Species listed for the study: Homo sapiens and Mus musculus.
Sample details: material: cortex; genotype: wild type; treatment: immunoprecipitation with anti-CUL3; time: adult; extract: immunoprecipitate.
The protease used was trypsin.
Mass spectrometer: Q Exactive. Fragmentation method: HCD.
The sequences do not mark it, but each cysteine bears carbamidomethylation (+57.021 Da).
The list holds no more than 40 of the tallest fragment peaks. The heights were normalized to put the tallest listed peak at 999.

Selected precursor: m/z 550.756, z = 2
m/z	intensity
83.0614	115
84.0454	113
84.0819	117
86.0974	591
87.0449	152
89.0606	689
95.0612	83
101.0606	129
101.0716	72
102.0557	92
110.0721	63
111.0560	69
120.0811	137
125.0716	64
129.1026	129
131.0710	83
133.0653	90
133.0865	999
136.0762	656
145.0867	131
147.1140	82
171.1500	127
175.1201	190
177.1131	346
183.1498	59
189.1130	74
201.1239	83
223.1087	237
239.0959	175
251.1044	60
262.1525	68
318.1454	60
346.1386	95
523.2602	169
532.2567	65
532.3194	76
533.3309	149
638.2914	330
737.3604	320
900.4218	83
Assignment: (ac)-ASYVDNSFR, 0.99
Modified residues: acetylation on the N-terminus
Chemical formula: C48H69N13O17
Calculated mass: 1099.4934 Da
Share of listed intensity explained: 27%
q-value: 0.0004
Protein match: Isoform 2 of Rap guanine nucleotide exchange factor 2 (RAPGEF2, Q9Y4G8-2)
Residues: 2-10
Neutral mass: 1099.497 Da
Residues the ladder does not order: A1-S2, N6-F8
Marked peaks:
imm(Y)	136.0762
y(5)	638.2914
y(6)	737.3604
y(1)	175.1201
y(4)	523.2602
imm(F)	120.0811
b(3)-H2O	346.1386
y(7)	900.4218